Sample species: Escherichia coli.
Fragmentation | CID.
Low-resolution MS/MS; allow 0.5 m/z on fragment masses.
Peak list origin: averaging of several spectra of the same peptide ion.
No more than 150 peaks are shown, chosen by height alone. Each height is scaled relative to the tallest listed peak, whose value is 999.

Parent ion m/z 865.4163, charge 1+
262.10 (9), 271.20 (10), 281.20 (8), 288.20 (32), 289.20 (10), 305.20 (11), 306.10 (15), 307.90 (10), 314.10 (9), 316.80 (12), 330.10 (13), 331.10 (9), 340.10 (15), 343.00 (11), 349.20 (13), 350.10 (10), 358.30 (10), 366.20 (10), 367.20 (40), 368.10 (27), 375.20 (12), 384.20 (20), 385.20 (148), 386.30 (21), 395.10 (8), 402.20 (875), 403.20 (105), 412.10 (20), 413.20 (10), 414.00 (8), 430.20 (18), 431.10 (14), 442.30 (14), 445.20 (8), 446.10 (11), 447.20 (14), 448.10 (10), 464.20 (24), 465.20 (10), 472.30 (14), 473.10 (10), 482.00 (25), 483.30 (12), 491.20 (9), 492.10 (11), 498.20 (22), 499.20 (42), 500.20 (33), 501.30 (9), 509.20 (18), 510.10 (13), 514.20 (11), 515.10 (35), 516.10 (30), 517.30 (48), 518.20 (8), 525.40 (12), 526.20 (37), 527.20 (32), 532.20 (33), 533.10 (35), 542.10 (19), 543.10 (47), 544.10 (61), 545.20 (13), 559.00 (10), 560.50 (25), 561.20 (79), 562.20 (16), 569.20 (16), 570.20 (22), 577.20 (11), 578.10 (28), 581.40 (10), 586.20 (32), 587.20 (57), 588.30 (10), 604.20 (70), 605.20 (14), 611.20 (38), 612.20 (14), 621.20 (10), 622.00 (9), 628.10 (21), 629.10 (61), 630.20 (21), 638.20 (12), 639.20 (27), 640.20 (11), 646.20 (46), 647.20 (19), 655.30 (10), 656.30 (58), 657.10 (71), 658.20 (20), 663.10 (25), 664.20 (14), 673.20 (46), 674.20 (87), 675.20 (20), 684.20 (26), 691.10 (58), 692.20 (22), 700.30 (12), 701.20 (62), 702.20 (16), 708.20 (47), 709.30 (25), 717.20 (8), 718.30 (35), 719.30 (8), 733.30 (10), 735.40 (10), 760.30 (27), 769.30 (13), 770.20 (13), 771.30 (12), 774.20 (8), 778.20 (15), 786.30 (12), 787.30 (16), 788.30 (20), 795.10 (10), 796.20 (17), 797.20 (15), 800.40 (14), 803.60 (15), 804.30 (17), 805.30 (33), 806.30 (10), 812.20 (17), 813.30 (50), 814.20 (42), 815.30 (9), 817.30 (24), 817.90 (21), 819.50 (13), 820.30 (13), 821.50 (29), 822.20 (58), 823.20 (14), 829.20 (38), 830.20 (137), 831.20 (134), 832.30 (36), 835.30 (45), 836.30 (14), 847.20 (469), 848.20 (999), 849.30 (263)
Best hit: FNSDNLR (almost certain)
Modifications: none | Elemental formula: C36H56N12O13 | Calculated mass: 864.4090 Da | Cleavages seen: 1 of 6 | Source protein: 7alpha-hydroxysteroid dehydrogenase (hdhA, P0AET8) | Taxon: Escherichia coli | Order not fixed by the main ion series: F1-D4, N5-R7
Peaks accounted for: 385.20: y3-NH3, 386.30: y3-NH3 isotope, 402.20: y3, 403.20: y3 isotope, 847.20: precursor-H2O, 848.20: precursor-NH3